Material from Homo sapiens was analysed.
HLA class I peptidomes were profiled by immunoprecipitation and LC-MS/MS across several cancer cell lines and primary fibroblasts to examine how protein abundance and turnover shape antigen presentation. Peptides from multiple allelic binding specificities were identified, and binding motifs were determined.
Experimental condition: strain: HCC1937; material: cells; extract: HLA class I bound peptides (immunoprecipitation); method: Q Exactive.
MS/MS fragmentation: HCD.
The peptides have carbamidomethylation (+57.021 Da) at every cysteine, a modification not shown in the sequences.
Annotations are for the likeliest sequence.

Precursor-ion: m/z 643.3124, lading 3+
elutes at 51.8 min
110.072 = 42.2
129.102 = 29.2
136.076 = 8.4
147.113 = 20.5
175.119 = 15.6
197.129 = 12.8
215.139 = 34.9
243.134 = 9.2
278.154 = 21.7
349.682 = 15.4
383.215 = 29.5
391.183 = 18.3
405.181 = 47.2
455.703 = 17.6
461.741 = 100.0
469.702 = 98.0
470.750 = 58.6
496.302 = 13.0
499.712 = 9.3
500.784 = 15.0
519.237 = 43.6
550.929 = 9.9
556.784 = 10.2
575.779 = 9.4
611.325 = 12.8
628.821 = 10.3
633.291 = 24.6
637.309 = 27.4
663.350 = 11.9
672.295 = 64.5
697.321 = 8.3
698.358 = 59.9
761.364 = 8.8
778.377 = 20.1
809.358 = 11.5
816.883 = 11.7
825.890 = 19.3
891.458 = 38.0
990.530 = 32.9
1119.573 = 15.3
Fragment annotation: 147.113 (y1 +K), 278.154 (y2 +M), 663.350 (y5 +QKE), 778.377 (y6 +D), 891.458 (y7 +L), 990.530 (y8 +V), 1119.573 (y9 +E), 628.821 (y10++ +H), 672.295 (b6), 809.358 (b7 +H), 405.181 (b7++), 469.702 (b8++ +E), 519.237 (b9++ +V), 575.779 (b10++ +L), 633.291 (b11++ +D), 697.321 (b12++ +Q), 761.364 (b13++ +K), 825.890 (b14++ +E), 129.102 (y1-H2O), 816.883 (b14-H2O++), 637.309 (prec-H2O+++), 110.072 (Imm-H)
ID: RAEEADHEVLDQKEMK, confident
Error: +2.5 ppm | Share of listed intensity explained: 58% | Bond coverage: 10 of 15 | From protein: Golgin subfamily B member 1 (GOLGB1, Q14789) | Organism: Homo sapiens | Measured neutral mass: 1926.915 Da | Stretches of unproven order: R1-D6